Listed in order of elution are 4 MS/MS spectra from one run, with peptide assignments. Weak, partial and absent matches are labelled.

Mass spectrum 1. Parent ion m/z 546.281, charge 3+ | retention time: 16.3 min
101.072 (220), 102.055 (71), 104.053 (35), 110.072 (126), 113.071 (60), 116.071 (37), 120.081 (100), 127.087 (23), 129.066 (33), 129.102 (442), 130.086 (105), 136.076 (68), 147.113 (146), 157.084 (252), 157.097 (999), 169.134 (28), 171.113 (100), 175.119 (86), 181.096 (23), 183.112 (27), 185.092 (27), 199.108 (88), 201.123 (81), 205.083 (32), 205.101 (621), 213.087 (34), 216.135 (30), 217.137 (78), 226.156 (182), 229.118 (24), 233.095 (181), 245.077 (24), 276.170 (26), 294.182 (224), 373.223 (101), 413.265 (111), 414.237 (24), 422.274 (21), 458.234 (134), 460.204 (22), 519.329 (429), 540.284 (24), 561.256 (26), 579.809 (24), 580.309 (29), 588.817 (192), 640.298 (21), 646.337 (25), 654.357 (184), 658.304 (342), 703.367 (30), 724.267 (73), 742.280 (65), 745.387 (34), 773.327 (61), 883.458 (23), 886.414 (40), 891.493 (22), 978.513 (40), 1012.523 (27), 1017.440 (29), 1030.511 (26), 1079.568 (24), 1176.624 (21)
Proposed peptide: TMIDPTSKEDPKFK - very high, 99%
From protein: Beta-parvin (PARVB, Q9HBI1)
Position in protein: 74-87
Interpreted peaks:
147.113	y1
294.182	y2
422.274	y3
519.329	y4
891.493	y7
978.513	y8
1079.568	y9
540.284	y9(2+)
1176.624	y10
588.817	y10(2+)
646.337	y11(2+)
233.095	b2
129.102	y1-H2O
130.086	y1-NH3
276.170	y2-H2O
745.387	y6-H2O
579.809	y10-H2O(2+)
580.309	y10-NH3(2+)
205.101	a2
373.223	internal PKF
414.237	internal PTSK
460.204	internal SKED
658.304	internal PTSKED
102.055	imm. E
104.053	imm. M
120.081	imm. F

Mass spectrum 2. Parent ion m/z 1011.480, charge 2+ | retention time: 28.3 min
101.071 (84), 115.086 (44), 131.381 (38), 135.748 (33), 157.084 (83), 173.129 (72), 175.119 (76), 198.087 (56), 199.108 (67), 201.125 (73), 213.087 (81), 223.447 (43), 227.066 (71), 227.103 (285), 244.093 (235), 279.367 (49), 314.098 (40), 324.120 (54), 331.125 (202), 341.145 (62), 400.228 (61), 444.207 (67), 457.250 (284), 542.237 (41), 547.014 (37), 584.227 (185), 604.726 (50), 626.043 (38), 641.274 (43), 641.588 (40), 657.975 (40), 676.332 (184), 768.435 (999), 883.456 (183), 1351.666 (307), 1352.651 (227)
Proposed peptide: LSQDPEPDQQDPTLGGPAR via the M+1 peak - high, 90%
From protein: Signaling threshold-regulating transmembrane adapter 1 (SIT1, Q9Y3P8)
Position in protein: 101-119
Interpreted peaks:
175.119	y1
400.228	y4
457.250	y5
768.435	y8
883.456	y9
1351.666	y13
676.332	y13(2+)
201.125	b2
444.207	b4
173.129	a2
199.108	internal PT
213.087	internal DP
227.103	internal PE
244.093	internal QD
331.125	internal SQD
341.145	internal QDP
584.227	internal PDQQD
101.071	imm. Q

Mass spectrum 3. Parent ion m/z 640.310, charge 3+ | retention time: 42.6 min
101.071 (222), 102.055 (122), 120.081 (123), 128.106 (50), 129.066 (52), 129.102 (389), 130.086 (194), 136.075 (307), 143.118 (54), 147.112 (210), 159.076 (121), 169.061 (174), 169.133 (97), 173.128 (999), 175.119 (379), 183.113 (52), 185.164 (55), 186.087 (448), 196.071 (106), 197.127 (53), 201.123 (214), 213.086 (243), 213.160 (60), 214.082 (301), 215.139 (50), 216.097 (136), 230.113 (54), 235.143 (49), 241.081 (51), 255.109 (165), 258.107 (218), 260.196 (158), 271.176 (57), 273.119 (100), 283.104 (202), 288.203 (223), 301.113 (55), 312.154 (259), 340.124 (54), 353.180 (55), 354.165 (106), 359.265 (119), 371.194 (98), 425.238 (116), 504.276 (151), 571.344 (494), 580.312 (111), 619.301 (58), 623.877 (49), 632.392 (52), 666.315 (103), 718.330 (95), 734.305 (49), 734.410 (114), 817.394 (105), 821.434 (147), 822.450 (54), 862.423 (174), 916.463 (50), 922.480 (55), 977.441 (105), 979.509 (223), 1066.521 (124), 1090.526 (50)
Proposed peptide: SIQ[+0.9840]EIQELDKDDESLR - low, 55%; else SIQEIQ[+0.9840]ELDKDDESLR - low, 40%
The peaks do not settle the modification site.
From protein: Rho GDP-dissociation inhibitor 1 (ARHGDIA, P52565)
Position in protein: 34-49
Interpreted peaks under the best match:
175.119	y1
288.203	y2
504.276	y4
619.301	y5
862.423	y7
977.441	y8
1090.526	y9
201.123	b2
271.176	y2-NH3
183.113	b2-H2O
312.154	b3-H2O
173.128	a2
353.180	internal EIQ-H2O
371.194	internal EIQ
101.071	imm. Q
102.055	imm. E

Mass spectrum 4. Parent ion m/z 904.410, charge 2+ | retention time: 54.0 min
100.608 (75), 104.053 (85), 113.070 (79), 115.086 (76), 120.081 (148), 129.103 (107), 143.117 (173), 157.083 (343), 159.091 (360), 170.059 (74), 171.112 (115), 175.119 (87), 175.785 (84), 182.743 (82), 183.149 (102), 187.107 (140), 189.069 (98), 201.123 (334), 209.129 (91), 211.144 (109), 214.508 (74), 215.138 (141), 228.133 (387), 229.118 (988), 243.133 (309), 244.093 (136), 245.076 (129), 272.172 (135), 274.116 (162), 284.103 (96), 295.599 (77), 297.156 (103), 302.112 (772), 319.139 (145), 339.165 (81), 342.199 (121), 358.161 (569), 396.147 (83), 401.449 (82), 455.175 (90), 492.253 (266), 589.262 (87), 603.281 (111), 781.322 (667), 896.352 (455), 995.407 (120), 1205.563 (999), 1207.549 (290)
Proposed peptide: GIGMNEPLVDC[+57.0215]EGYPR via the M+1 peak - high, 85%
From protein: 26S proteasome non-ATPase regulatory subunit 9 (PSMD9, O00233)
Position in protein: 49-64
Interpreted peaks:
175.119	y1
272.172	y2
492.253	y4
781.322	y6
896.352	y7
995.407	y8
1205.563	y10
603.281	y10(2+)
171.112	b2
228.133	b3
143.117	a2
104.053	imm. M

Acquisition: The sample originates from Homo sapiens. The study maps proteome changes in primary human peripheral blood mononuclear cells upon inflammatory stimulation and subsequent dexamethasone treatment. This dataset holds the secreted proteins (supernatant) of untreated control cells from three donors, each measured twice. Cell culture supernatant of untreated PBMCs; proteins digested and analysed by shotgun LC-MS/MS on a Q Exactive. Sample details: material: peripheral blood mononuclear cell culture supernatant; treatment: untreated control; extract: secreted proteins; method: Q Exactive shotgun proteomics. Digestion: trypsin. The experiment used HCD for fragmentation.